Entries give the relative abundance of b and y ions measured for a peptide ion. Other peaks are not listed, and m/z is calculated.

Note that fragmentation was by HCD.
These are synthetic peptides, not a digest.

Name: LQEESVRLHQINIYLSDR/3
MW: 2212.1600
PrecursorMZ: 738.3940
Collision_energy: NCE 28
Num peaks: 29
175.119 11 y1
242.150 31 b2
371.193 5 b3
377.178 3 y3
490.262 7 y4
500.235 2 b4
546.793 7 b9++
561.301 2 y9++
610.823 27 b10++
629.831 5 y10++
653.325 20 y5
667.365 13 b11++
724.386 17 b12++
764.423 6 y12++
766.409 7 y6
780.928 11 b13++
813.957 4 y13++
842.437 2 b7
857.473 15 y14++
862.460 2 b14++
880.452 21 y7
921.995 25 y15++
955.521 5 b8
986.516 100 y16++
993.536 13 y8
1020.031 3 b17++
1050.545 7 y17++
1092.580 7 b9
1121.595 7 y9

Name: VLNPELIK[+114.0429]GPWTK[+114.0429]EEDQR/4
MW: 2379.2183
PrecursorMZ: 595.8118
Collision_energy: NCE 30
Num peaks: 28
175.119 9 y1
213.160 56 b2
303.178 84 y2
327.203 23 b3
418.204 14 y3
434.874 2 y9+++
459.717 12 y6++
510.241 22 y7++
547.247 29 y4
553.298 11 b5
572.288 6 y12+++
603.281 6 y8++
651.807 45 y9++
666.382 20 b6
676.290 50 y5
680.318 78 y10++
685.348 100 y15+++
723.363 16 y16+++
801.387 85 y11++
857.929 41 y12++
914.471 34 y13++
918.428 26 y6
978.992 11 y14++
1019.475 33 y7
1027.519 29 y15++
1205.555 5 y8
1302.607 9 y9
1359.629 14 y10

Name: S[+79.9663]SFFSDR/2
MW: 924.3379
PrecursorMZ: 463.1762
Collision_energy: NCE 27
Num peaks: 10
175.119 7 y1
255.038 1 b2
262.627 1 y4++
290.146 2 y2
336.161 6 y5++
377.178 20 y3
402.106 5 b3
524.246 100 y4
671.315 13 y5
758.347 6 y6

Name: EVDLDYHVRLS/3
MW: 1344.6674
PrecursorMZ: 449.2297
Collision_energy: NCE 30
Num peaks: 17
106.050 6 y1
110.071 32 imm(H)
219.134 4 y2
229.118 23 b2
306.185 43 y5++
344.145 23 b3
375.235 26 y3
387.716 53 y6++
445.230 68 y7++
474.303 44 y4
501.772 43 y8++
559.285 100 y9++
564.278 3 b9++
608.820 5 y10++
611.362 42 y5
774.426 22 y6
889.453 24 y7

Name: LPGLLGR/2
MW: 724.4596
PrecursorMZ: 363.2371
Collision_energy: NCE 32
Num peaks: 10
175.119 7 y1
211.144 3 b2
232.140 8 y2
268.166 11 b3
306.695 61 y6++
345.224 18 y3
381.250 2 b4
458.309 17 y4
515.330 100 y5
612.383 31 y6